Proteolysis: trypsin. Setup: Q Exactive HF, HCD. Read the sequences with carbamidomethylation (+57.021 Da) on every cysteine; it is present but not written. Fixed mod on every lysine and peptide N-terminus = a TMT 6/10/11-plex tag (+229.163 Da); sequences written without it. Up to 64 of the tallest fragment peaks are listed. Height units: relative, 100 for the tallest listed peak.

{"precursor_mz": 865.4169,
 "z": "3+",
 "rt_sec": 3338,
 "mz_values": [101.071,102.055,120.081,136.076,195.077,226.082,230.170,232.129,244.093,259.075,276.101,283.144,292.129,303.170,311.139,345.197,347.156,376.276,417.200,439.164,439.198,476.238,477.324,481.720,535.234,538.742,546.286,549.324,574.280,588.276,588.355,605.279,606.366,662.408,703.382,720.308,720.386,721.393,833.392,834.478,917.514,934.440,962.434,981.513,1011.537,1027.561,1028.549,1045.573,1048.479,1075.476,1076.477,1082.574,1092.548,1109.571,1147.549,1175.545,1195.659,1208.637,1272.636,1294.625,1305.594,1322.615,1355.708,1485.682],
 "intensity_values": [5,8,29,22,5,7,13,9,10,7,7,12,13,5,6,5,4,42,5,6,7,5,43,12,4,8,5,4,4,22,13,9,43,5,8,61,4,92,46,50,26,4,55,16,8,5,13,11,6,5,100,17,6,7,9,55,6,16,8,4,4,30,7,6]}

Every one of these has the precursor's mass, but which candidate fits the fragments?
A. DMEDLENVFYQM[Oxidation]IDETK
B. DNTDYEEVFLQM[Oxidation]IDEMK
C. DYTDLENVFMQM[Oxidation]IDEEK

The answer is A. b and y ions that find a matching peak: 18 for A, 2 for B and 2 for C.

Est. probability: 99%
Assignments: immonium Q 101.071 | immonium E 102.055 | immonium F 120.081 | immonium Y 136.076 | int(EN-H2O) 226.082 | cleaved tag 230.170 | int(EN) 244.093 | int(QM[Oxidation]) 276.101 | int(FY-CO) 283.144 | int(YQ) 292.129 | int(FY) 311.139 | b(1) 345.197 | y(1) 376.276 | int(YQM[Oxidation]) 439.164 | int(FYQ) 439.198 | b(2) 476.238 | y(2) 477.324 | y(7)-H2O^2+ 546.286 | y(3)-H2O 588.355 | b(3) 605.279 | y(3) 606.366 | y(4)-H2O 703.382 | b(4) 720.308 | y(4) 721.393 | b(5) 833.392 | y(5) 834.478 | y(6)-CH4SO 917.514 | a(6) 934.440 | b(6) 962.434 | y(6) 981.513 | y(7)-CH4SO 1045.573 | a(7) 1048.479 | b(7) 1076.477 | y(7)-NH3 1092.548 | y(7) 1109.571 | a(8) 1147.549 | b(8) 1175.545 | y(8)-CH4SO 1208.637 | y(8) 1272.636 | a(9) 1294.625 | b(9)-NH3 1305.594 | b(9) 1322.615 | y(9)-CH4SO 1355.708 | b(10) 1485.682